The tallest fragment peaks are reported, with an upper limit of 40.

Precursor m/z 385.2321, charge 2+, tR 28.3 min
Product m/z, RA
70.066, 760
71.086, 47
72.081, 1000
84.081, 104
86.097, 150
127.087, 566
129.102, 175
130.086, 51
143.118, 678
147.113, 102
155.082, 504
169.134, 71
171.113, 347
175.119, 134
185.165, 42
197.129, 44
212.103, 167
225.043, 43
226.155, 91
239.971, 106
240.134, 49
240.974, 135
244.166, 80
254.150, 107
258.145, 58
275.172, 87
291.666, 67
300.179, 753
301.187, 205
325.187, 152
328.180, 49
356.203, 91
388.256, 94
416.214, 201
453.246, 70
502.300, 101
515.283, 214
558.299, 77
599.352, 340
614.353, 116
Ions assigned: immonium P (70.066), immonium V (72.081), immonium K-17 (84.081), immonium L/I (86.097), y1-18 (129.102), y1-17 (130.086), a2 (143.118), y1 (147.113), b2 (171.113), int. PN (212.103), y2-17 (258.145), y2 (275.172), y5-17^2+ (291.666), y5^2+ (300.179), int. PNI (325.187), y3 (388.256), int. PNIQ (453.246), y4 (502.300), y5 (599.352)
Possible peptides:
1) VAPNIQK [99%]
Formula: C34H60N10O10
Calculated monoisotopic mass: 768.4494 Da
Mass error: +0.3 ppm
Intensity explained: 64%
Bonds covered: 5 of 6
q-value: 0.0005
From protein: Dihydroxy-acid dehydratase (ilvD, Q9I6E0)
Residues: 312-318
Taxon: Pseudomonas aeruginosa
Measured neutral mass: 768.450 Da

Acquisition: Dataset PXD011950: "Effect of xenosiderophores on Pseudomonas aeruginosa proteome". Material from Pseudomonas aeruginosa PAO1 was analysed. Sample details: strain: PAO1; material: cell lysate; medium: iron-starvation medium. Peptides were produced with trypsin as the protease. Acquired on Q Exactive.